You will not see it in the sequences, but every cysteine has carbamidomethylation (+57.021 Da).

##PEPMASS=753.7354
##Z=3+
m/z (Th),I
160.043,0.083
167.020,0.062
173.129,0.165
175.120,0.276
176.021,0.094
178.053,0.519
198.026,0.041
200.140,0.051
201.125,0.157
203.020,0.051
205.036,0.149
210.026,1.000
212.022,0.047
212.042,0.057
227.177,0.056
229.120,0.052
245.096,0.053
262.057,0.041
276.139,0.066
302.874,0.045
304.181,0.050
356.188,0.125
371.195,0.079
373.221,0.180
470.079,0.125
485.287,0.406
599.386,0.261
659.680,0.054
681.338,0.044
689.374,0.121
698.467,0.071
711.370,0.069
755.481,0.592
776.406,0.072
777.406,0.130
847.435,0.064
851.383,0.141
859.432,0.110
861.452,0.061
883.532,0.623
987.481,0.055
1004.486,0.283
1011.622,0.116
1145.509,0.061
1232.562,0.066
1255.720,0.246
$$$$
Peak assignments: 173.129 -> a2, 175.120 -> y1, 201.125 -> b2, 227.177 -> int. LL, 245.096 -> int. PM(+15.99), 276.139 -> int. M(+15.99)K, 356.188 -> y3-NH3, 373.221 -> y3, 599.386 -> y5, 698.467 -> y6, 755.481 -> y7, 883.532 -> y8, 1004.486 -> b10, 1011.622 -> y9, 1255.720 -> y11
First choice: ISGGNDKQGFPM(+15.99)KQGVLLPTR [90%]
Chemical formula: C98H163N29O30S | Theoretical neutral mass: 2258.1841 Da | Bond coverage: 9 of 20 | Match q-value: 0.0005 | From protein: Small ribosomal subunit protein eS6A (RPS6A, P0CX37) | Residues: 52-72 | Protein's organism: Saccharomyces cerevisiae | Stretches of unproven order: I1-S2, G3-F10, P11-M12, P19-T20

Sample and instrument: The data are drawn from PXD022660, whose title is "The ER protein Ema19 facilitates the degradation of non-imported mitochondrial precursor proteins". Species in the dataset: Chlamydomonas reinhardtii and Saccharomyces cerevisiae. The sample: material: cell lysate; medium: full medium with 2% glucose; extract: GFP-Trap co-immunoprecipitation, on-bead tryptic digest. Digest: trypsin. These spectra were measured on Q Exactive HF. Fragment peaks have been charge-reduced to 1+ wherever their charge could be determined.